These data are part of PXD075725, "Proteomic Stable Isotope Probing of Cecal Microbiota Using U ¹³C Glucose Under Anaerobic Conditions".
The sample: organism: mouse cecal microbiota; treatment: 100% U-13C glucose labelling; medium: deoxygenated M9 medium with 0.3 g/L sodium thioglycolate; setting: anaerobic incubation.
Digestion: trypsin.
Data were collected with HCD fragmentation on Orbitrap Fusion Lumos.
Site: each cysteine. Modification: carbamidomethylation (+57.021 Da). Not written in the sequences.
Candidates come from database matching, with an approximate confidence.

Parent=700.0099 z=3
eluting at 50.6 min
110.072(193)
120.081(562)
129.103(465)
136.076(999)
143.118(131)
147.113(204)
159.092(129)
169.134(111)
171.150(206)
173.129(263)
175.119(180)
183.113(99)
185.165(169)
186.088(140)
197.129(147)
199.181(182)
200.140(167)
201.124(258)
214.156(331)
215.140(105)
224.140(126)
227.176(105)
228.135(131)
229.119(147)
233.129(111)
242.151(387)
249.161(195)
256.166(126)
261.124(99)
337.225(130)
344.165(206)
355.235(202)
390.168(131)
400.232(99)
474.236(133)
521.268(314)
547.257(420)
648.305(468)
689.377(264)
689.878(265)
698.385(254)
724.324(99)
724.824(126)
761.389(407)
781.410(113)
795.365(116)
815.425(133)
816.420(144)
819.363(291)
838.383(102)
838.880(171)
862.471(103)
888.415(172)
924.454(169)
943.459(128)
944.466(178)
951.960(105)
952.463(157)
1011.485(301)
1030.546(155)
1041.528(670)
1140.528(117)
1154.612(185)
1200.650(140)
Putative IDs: {"LDNKNLPYESYITPMGDK": 0.99}
Modified residues: none; Explained intensity: 32%; Bonds covered: 9 of 17; Order taken from the database: L1-D2, N3-L6, P7-Y8, P14-D17
Annotated peaks: y1 = 147.113, y5 = 547.257, y6 = 648.305, y7 = 761.389, y8 = 924.454, y9 = 1011.485, y10 = 1140.528, b2 = 229.119, b6 = 698.385, y1-H2O = 129.103, a2 = 201.124, internal-PYE = 390.168, imm(Y) = 136.076